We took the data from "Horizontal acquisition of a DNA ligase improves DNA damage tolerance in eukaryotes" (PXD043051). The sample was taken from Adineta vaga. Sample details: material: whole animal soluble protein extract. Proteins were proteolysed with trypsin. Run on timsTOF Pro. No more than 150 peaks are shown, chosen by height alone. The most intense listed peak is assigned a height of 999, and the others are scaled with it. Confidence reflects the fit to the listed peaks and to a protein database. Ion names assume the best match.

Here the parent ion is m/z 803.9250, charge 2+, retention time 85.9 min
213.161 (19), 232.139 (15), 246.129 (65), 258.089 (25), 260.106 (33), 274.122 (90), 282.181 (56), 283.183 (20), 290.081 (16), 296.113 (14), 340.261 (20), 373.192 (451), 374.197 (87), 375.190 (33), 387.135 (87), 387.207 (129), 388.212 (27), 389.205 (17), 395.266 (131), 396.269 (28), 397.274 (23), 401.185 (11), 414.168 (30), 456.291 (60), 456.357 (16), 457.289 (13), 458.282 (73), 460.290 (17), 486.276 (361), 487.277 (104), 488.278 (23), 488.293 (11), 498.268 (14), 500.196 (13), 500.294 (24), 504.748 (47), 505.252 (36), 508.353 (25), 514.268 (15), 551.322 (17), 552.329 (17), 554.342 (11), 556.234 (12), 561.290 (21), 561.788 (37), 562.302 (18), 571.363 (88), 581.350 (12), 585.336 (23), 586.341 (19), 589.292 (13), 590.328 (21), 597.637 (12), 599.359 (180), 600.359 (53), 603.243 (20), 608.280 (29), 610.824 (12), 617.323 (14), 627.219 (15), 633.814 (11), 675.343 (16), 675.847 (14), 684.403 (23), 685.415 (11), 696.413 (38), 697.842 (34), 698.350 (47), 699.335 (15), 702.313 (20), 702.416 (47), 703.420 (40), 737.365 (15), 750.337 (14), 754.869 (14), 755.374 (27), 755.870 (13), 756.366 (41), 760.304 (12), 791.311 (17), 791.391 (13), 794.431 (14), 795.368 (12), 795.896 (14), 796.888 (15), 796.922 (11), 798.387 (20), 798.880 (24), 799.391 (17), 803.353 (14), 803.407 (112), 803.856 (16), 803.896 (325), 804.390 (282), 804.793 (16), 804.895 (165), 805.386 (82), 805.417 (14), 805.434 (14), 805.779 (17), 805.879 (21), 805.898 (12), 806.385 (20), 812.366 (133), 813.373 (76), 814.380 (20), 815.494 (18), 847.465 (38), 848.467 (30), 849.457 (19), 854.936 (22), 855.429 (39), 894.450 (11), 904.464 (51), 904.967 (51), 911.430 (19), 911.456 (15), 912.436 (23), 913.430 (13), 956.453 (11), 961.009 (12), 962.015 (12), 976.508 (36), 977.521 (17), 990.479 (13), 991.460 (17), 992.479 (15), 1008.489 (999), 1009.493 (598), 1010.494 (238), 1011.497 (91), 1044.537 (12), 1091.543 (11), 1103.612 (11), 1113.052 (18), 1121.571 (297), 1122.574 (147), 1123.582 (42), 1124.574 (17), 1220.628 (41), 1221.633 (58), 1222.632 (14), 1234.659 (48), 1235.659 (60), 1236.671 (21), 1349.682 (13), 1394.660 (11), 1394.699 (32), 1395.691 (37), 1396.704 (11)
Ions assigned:
232.139 → y(2) +GR
608.280 → y(5) +NFD
812.366 → y(7) +GF
911.430 → y(8) +V
1008.489 → y(9) +P
504.748 → y(9)++
1121.571 → y(10) +L
561.290 → y(10)++
1220.628 → y(11) +V
610.824 → y(11)++
1394.699 → y(12) +C(+71.04)
697.842 → y(12)++
213.161 → b(2) +IV
387.207 → b(3) +C(+71.04)
486.276 → b(4) +V
599.359 → b(5) +L
696.413 → b(6) +P
990.479 → y(9)-H2O
991.460 → y(9)-NH3
581.350 → b(5)-H2O
458.282 → a(4)
571.363 → a(5)
246.129 → internal-VC(+71.04)-CO
274.122 → internal-VC(+71.04)
373.192 → internal-VC(+71.04)V
374.197 → internal-VC(+71.04)V isotope
388.212 → b(3) isotope
487.277 → b(4) isotope
488.278 → b(4) 2nd isotope
505.252 → y(9)++ isotope
600.359 → b(5) isotope
698.350 → y(12)++ isotope
813.373 → y(7) isotope
814.380 → y(7) 2nd isotope
1009.493 → y(9) isotope
1010.494 → y(9) 2nd isotope
1011.497 → y(9) 3rd isotope
1122.574 → y(10) isotope
1123.582 → y(10) 2nd isotope
1221.633 → y(11) isotope
1222.632 → y(11) 2nd isotope
1395.691 → y(12) isotope
1396.704 → y(12) 2nd isotope
Peptide matches:
1. IVC(+71.04)VLPVGFNFDGR | very likely, 90%
Precursor error: +1.1 ppm
Share of listed intensity explained: 60%
Cleavages seen: 8 of 13
Measured neutral mass: 1605.835 Da